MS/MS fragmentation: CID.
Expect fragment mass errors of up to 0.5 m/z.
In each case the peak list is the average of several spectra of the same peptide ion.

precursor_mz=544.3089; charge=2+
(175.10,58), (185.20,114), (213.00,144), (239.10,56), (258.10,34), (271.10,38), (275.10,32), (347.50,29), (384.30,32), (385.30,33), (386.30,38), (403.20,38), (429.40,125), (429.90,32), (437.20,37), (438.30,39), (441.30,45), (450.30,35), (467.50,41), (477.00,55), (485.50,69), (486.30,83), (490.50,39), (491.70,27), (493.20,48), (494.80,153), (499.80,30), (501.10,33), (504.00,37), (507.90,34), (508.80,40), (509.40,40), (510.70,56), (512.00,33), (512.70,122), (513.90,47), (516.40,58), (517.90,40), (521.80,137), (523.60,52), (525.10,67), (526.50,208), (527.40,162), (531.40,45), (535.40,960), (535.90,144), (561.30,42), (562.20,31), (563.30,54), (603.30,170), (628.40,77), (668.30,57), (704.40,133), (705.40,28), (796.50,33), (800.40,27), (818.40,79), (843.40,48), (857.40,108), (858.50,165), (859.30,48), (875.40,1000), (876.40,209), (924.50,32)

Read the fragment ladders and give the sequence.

Converting the precursor at m/z 544.3089 (2+) to neutral mass gives 1086.603 Da.

y series, C-terminal residue first, counted from water plus a proton (19.018):
y2 275.10: +256.08 = possibly K/Q + K/Q
y3 403.20: +128.10 = K/Q
y4 516.40: +113.20 = L/I
y5 603.30: +86.90 = S
y6 704.40: +101.10 = T
y7 818.40: +114.00 = N
y8 875.40: +57.00 = G
Gap between the last y ion and the whole peptide (MH+): 212.21 = a gap consistent with D + P, or L/I + V

b ions read from the N-terminal end; the starting point is a proton (1.007):
b2 213.00: +211.99 = a gap consistent with D + P, or L/I + V
b4 384.30: +171.30 = a gap consistent with G + N

Combined: <211.99>GNTSL(K/Q)<256.08>. These steps give only the mass of each gap. L = Leu or Ile.

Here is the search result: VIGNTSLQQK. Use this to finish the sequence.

211.99 = VI (calculated 212.152)
256.08 = QK (calculated 256.154)
Whole peptide: calculated 1086.603 Da, measured 1086.603.

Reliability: 0.99
Fragment annotation:
875.40,y8
535.40,parent-H2O^2
876.40,y8 13C
603.30,y5
494.80,y9^2
213.00,b2
704.40,y6
429.40,y8-H2O^2
185.20,a2
857.40,y8-H2O
818.40,y7
516.40,y4
668.30,b7-NH3
403.20,y3
258.10,y2-NH3
924.50,b9-NH3
384.30,b4
275.10,y2
705.40,y6 13C
800.40,y7-H2O